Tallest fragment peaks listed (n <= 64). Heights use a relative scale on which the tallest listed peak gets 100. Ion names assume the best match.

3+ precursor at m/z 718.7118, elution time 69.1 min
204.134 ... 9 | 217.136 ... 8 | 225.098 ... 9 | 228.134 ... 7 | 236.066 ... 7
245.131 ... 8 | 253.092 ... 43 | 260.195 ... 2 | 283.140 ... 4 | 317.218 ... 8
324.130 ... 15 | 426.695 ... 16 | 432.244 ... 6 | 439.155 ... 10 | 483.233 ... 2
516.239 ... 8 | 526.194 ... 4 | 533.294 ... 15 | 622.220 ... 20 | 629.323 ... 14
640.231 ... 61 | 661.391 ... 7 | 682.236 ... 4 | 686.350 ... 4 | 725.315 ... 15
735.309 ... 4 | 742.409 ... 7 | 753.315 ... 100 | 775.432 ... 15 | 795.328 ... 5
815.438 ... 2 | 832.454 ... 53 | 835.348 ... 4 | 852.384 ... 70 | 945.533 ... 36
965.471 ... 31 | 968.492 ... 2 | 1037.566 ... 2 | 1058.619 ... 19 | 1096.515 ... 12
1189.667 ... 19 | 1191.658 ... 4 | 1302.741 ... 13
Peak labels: y2 260.195; y3 432.244; y4 533.294; y5 661.391; y6 775.432; y7 832.454; y8 945.533; y9 1058.619; y10 1189.667; y11 1302.741; b2 253.092; b3 324.130; b4 439.155; b5 526.194; b6 640.231; b7 753.315; b8 852.384; b8^2 426.695; b9 965.471; b9^2 483.233; b10 1096.515; y7-NH3 815.438; b6-H2O 622.220; b7-H2O 735.309; b8-NH3 835.348; a2 225.098; int(IM-CO) 217.136; int(NI) 228.134; int(IM) 245.131; int(NKTD(+57.02)) 516.239
Peptide: DHADSNIVIMLIGNKTD(+57.02)LK - 0.45; alternatively DHADSNIVIMLIGNKTDLK(+57.02) - 0.25
Too few site-determining ions to place the modification firmly.
Measured neutral mass: 2153.114 Da

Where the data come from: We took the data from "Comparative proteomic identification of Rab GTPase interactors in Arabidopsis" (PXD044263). organism=Arabidopsis thaliana. Experimental condition: strain: Col-0; material: roots; treatment: naphthyl acetic acid; dose: 5 µM; time: 3 days after treatment (17 days growth); medium: 0.3x Murashige and Skoog, 1% sucrose, liquid; extract: anti-GFP co-immunoprecipitation of crosslinked microsomes. enzyme=trypsin. Instrument: Q Exactive.